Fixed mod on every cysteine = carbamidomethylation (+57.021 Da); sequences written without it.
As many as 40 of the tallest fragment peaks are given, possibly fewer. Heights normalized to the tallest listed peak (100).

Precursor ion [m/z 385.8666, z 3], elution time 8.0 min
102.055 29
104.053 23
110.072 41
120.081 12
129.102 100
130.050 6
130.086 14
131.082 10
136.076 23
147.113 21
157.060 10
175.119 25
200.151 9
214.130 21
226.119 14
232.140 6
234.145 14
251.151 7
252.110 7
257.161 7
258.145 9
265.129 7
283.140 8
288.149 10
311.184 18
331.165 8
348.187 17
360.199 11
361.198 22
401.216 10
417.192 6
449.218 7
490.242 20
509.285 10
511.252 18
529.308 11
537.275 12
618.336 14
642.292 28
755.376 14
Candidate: TGNKIMYNSK
Match confidence: secure, 99%
Could also be: nothing close
PTMs: none
Theoretical neutral mass: 1154.5754 Da
Bonds covered: 6 of 9
Stretches of unproven order: T1-K4
What each peak is: 129.102 y1-H2O, 642.292 y5, 104.053 imm. M, 136.076 imm. Y, 147.113 y1, 511.252 y4, 348.187 y3, 755.376 y6, 234.145 y2, 130.086 y1-NH3, 131.082 a2, 401.216 b4, 331.165 y3-NH3
Probably co-isolated: RGPPEKEWR [z=3] - 175.119 y1, 214.130 b2, 311.184 b3, 361.198 y2, 490.242 y3, 537.275 b5, 618.336 y4

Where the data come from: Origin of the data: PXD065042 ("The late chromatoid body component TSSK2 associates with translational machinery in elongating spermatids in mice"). The analysed material came from Mus musculus. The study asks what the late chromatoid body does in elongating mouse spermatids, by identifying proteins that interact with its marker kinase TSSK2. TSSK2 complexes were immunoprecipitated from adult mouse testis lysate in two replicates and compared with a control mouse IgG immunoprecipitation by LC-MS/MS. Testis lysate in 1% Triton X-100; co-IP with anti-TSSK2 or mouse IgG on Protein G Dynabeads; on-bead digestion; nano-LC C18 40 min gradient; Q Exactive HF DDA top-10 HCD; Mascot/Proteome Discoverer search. The sample: strain: C57BL/6; material: testis lysate; treatment: anti-TSSK2 immunoprecipitation; extract: co-immunoprecipitation on Protein G beads. Digest: trypsin. Instrument and fragmentation method: Q Exactive HF, HCD.